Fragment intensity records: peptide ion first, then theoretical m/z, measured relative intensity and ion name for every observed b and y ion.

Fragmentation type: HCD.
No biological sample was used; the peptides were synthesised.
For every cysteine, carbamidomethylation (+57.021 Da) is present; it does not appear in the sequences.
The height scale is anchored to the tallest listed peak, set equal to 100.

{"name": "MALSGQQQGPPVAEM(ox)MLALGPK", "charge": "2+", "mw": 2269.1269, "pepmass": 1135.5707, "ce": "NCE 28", "mz_array": [147.113, 244.166, 301.187, 414.271, 485.308, 588.281, 685.365, 716.340, 844.398, 901.420, 977.990, 1076.548, 1272.669, 1369.722, 1426.743, 1554.802], "intensity_array": [10, 16, 53, 12, 14, 31, 15, 25, 30, 34, 15, 43, 18, 97, 100, 28], "ann": ["y1", "y2", "y3", "y4", "y5", "b6", "y13(2+)", "b7", "b8", "b9", "y19(2+)", "y10", "y12", "y13", "y14", "y15"]}

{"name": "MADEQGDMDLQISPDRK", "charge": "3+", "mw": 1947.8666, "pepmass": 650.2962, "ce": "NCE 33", "mz_array": [147.113, 203.085, 258.150, 301.666, 303.214, 318.112, 418.241, 447.154, 478.780, 515.294, 536.293, 575.213, 601.814, 602.326, 659.327, 687.838, 715.410, 747.261, 751.867, 816.388, 843.468, 873.902, 878.302, 909.420, 956.552, 993.329, 1071.579, 1106.413, 1202.620, 1317.647, 1374.668], "intensity_array": [3, 23, 4, 5, 23, 25, 3, 8, 5, 48, 3, 6, 8, 100, 1, 19, 58, 6, 8, 8, 30, 17, 1, 14, 20, 13, 11, 1, 8, 2, 10], "ann": ["y1", "b2", "y4(2+)", "y5(2+)", "y2", "b3", "y3", "b4", "y8(2+)", "y4", "y9(2+)", "b5", "y10(2+)", "y5", "y11(2+)", "y12(2+)", "y6", "b7", "y13(2+)", "y14(2+)", "y7", "y15(2+)", "b8", "y16(2+)", "y8", "b9", "y9", "b10", "y10", "y11", "y12"]}

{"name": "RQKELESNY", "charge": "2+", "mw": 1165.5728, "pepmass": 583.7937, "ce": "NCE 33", "mz_array": [182.081, 271.656, 285.167, 296.124, 328.198, 383.156, 392.719, 413.262, 436.235, 493.257, 512.199, 542.305, 625.283, 655.389, 784.431, 871.463, 882.420, 985.506], "intensity_array": [37, 3, 19, 29, 10, 12, 21, 19, 39, 60, 2, 46, 1, 40, 100, 42, 3, 29], "ann": ["y1", "b4(2+)", "b2", "y2", "b5(2+)", "y3", "b6(2+)", "b3", "b7(2+)", "b8(2+)", "y4", "b4", "y5", "b5", "b6", "b7", "y7", "b8"]}

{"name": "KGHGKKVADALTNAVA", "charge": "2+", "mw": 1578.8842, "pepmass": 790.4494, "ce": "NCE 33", "mz_array": [186.124, 189.123, 323.183, 496.785, 508.299, 553.327, 603.851, 629.362, 660.873, 696.391, 735.462, 745.926, 806.500, 921.526, 992.564, 1105.648, 1206.695], "intensity_array": [5, 4, 11, 7, 6, 16, 23, 4, 29, 100, 6, 30, 4, 7, 10, 12, 6], "ann": ["b2", "y2", "b3", "b10(2+)", "b5", "b11(2+)", "b12(2+)", "y13(2+)", "b13(2+)", "b14(2+)", "b7", "b15(2+)", "b8", "b9", "b10", "b11", "b12"]}

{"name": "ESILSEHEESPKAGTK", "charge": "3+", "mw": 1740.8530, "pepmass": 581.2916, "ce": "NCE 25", "mz_array": [147.113, 217.082, 301.187, 305.182, 330.166, 344.703, 376.219, 409.224, 443.250, 473.746, 542.275, 601.367, 606.796, 650.312, 688.399, 706.854, 763.396, 798.381, 806.912, 817.441, 925.426, 946.484], "intensity_array": [2, 9, 4, 1, 7, 5, 1, 5, 2, 2, 14, 4, 13, 100, 3, 71, 29, 3, 8, 2, 1, 2], "ann": ["y1", "b2", "y6(2+)", "y3", "b3", "y7(2+)", "y4", "y8(2+)", "b4", "y9(2+)", "y10(2+)", "y6", "y11(2+)", "y12(2+)", "y7", "y13(2+)", "y14(2+)", "b15(2+)", "y15(2+)", "y8", "b8", "y9"]}

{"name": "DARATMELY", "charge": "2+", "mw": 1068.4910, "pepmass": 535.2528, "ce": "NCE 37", "mz_array": [182.081, 187.071, 295.165, 343.172, 414.210, 515.257, 646.298, 775.340, 888.424], "intensity_array": [41, 1, 7, 4, 2, 9, 17, 100, 13], "ann": ["y1", "b2", "y2", "b3", "b4", "b5", "b6", "b7", "b8"]}

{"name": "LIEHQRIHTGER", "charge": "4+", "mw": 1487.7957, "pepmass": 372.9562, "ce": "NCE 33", "mz_array": [175.119, 227.175, 231.619, 300.148, 304.162, 356.690, 361.183, 378.536, 389.222, 421.550, 434.741, 459.244, 462.231, 498.770, 567.300, 599.290, 631.821, 712.374, 777.437], "intensity_array": [39, 4, 3, 7, 5, 2, 35, 88, 3, 15, 26, 16, 63, 96, 100, 22, 66, 12, 3], "ann": ["y1", "b2", "y4(2+)", "y5(2+)", "y2", "y6(2+)", "y3", "y9(3+)", "b6(2+)", "y10(3+)", "y7(2+)", "y11(3+)", "y4", "y8(2+)", "y9(2+)", "y5", "y10(2+)", "y6", "b6"]}

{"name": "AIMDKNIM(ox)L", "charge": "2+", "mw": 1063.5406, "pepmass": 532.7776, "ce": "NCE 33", "mz_array": [132.102, 185.128, 279.137, 634.359, 673.334, 749.386, 786.418, 880.427], "intensity_array": [27, 76, 24, 17, 16, 48, 13, 100], "ann": ["y1", "b2", "y2", "y5", "b6", "y6", "b7", "y7"]}

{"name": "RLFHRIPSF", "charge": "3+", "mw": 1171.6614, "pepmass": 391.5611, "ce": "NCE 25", "mz_array": [166.086, 253.118, 270.192, 277.664, 350.171, 355.714, 378.711, 412.256, 417.261, 460.783, 463.255, 504.299, 554.320, 619.356, 756.415, 903.484], "intensity_array": [53, 7, 6, 4, 12, 60, 3, 49, 11, 6, 4, 100, 2, 10, 3, 1], "ann": ["y1", "y2", "b2", "b4(2+)", "y3", "b5(2+)", "y6(2+)", "b6(2+)", "b3", "b7(2+)", "y4", "b8(2+)", "b4", "y5", "y6", "y7"]}

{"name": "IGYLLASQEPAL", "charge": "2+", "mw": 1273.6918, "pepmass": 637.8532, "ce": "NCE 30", "mz_array": [132.102, 171.113, 203.139, 300.192, 334.176, 447.260, 560.344, 631.381, 644.325, 715.362, 828.446, 846.472, 975.515, 1143.604], "intensity_array": [29, 5, 16, 100, 36, 23, 9, 11, 6, 3, 3, 5, 20, 5], "ann": ["y1", "b2", "y2", "y3", "b3", "b4", "b5", "b6", "y6", "y7", "y8", "b8", "b9", "b11"]}

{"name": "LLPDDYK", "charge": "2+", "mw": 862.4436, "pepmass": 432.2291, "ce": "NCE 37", "mz_array": [147.113, 227.175, 310.176, 319.145, 425.203, 540.230, 637.283, 750.367], "intensity_array": [38, 12, 100, 11, 31, 29, 56, 2], "ann": ["y1", "b2", "y2", "y5(2+)", "y3", "y4", "y5", "y6"]}